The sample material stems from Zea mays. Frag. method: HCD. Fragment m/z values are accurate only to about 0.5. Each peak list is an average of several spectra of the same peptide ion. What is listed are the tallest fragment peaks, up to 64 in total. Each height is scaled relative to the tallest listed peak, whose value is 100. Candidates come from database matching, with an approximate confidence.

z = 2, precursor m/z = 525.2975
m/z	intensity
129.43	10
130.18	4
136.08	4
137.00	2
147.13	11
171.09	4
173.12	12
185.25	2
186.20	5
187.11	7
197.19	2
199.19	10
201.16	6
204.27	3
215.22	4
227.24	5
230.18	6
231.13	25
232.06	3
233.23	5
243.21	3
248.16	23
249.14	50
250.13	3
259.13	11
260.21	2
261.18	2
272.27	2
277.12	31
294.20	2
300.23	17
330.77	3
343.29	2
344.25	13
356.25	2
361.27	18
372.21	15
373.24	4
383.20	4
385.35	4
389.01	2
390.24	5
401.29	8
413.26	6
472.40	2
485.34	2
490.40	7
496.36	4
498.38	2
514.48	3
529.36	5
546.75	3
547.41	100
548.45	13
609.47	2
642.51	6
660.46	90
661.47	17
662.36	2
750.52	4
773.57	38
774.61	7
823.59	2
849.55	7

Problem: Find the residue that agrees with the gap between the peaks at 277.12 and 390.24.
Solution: The match is leucine or isoleucine (L/I): gap 113.12, residue mass 113.08.

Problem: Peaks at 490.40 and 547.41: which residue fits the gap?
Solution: Gap of 57.01 observed, consistent with residue mass 57.02 for glycine (G).

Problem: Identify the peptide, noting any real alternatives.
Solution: EFILGELTK (confident, 99%)

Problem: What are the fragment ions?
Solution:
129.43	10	none
130.18	4	y1-NH3
136.08	4	none
137.00	2	none
147.13	11	y1
171.09	4	none
173.12	12	none
185.25	2	none
186.20	5	none
187.11	7	none
197.19	2	none
199.19	10	none
201.16	6	none
204.27	3	none
215.22	4	none
227.24	5	none
230.18	6	y2-H2O
231.13	25	y2-NH3
232.06	3	none
233.23	5	none
243.21	3	none
248.16	23	y2
249.14	50	a2
250.13	3	none
259.13	11	b2-H2O
260.21	2	none
261.18	2	none
272.27	2	none
277.12	31	b2
294.20	2	none
300.23	17	none
330.77	3	y6++
343.29	2	y3-H2O
344.25	13	y3-NH3
356.25	2	none
361.27	18	y3
372.21	15	b3-H2O
373.24	4	none
383.20	4	none
385.35	4	none
389.01	2	none
390.24	5	b3
401.29	8	none
413.26	6	none
472.40	2	y4-H2O
485.34	2	b4-H2O
490.40	7	y4
496.36	4	none
498.38	2	none
514.48	3	none
529.36	5	y5-H2O
546.75	3	none
547.41	100	y5
548.45	13	y5 iso1
609.47	2	none
642.51	6	y6-H2O
660.46	90	y6
661.47	17	y6 iso1
662.36	2	none
750.52	4	none
773.57	38	y7
774.61	7	y7 iso1
823.59	2	none
849.55	7	none

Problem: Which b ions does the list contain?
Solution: b2 and b3.

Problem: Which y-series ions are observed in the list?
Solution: y1, y2, y3, y4, y5, y6 and y7.